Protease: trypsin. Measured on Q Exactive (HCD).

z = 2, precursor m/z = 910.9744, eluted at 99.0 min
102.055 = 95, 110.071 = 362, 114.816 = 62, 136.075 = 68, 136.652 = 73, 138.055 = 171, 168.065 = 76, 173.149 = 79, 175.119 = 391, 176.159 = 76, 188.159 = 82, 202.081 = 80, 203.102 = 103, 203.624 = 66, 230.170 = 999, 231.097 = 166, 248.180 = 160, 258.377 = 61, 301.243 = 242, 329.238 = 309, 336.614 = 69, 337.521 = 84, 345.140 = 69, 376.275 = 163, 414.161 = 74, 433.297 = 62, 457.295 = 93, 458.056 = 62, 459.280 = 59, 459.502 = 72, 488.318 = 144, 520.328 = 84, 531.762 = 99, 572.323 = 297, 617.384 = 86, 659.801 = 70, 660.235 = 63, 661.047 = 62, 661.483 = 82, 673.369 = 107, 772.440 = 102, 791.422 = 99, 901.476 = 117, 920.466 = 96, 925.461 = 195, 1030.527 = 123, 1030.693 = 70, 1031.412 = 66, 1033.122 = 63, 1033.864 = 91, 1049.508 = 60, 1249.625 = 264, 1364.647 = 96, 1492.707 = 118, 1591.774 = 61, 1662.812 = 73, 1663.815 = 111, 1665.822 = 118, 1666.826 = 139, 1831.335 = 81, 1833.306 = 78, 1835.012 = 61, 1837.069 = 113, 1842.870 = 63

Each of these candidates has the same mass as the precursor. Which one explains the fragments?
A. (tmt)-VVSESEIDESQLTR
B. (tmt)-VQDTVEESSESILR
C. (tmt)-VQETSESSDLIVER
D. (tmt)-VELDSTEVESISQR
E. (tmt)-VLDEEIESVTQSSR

Candidate B.

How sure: very strong
Assigned peaks:
102.055 → imm. E
175.119 → y1
230.170 → cleaved tag
301.243 → a1
329.238 → b1
345.140 → internal QDT
457.295 → b2
488.318 → y4
572.323 → b3
673.369 → b4
772.440 → b5
791.422 → y7
901.476 → b6
920.466 → y8
1030.527 → b7
1049.508 → y9
1249.625 → y11
1364.647 → y12
1492.707 → y13